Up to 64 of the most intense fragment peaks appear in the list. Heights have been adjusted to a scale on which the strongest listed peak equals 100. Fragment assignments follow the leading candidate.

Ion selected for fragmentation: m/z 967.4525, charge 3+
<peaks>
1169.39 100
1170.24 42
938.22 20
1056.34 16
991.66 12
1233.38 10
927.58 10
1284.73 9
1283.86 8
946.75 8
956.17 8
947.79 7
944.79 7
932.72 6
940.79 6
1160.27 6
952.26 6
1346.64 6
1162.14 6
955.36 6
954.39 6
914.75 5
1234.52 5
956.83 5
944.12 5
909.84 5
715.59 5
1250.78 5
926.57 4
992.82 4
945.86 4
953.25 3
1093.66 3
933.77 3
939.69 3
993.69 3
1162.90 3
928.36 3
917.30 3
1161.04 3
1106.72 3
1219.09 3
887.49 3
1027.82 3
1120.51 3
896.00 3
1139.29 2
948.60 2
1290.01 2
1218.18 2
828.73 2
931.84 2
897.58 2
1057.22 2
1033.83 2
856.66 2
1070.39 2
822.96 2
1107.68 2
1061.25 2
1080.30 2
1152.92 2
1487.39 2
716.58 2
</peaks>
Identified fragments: 715.59 = y6, 991.66 = y8, 1106.72 = y9, 1056.34 = y17++, 1120.51 = y18++, 1169.39 = y19++, 946.75 = b15-H2O++ or b15-NH3++, 716.58 = y6 iso1, 992.82 = y8 iso1, 1107.68 = y9 iso1
Candidate peptides:
- C[Carbamidomethyl]C[Carbamidomethyl]TK[Methyl]PESERMPC[Carbamidomethyl]TE[Methyl]DYLSLILNR, very low, 15%
- C[Carbamidomethyl]C[Carbamidomethyl]TK[Methyl]PESE[Methyl]RMPC[Carbamidomethyl]TEDYLSLILNR, very low, 15%
- C[Carbamidomethyl]C[Carbamidomethyl]TK[Methyl]PESER[Methyl]MPC[Carbamidomethyl]TEDYLSLILNR, very low, 5%
Positional isomers that this scan does not fully resolve.

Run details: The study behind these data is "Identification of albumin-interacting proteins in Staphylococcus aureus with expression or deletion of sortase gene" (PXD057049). Sample: Staphylococcus aureus. The enzyme used for digestion was trypsin. Spectra were acquired by CID fragmentation; the instrument was LTQ Orbitrap Elite. MS2 resolution: low (0.5 m/z tolerance).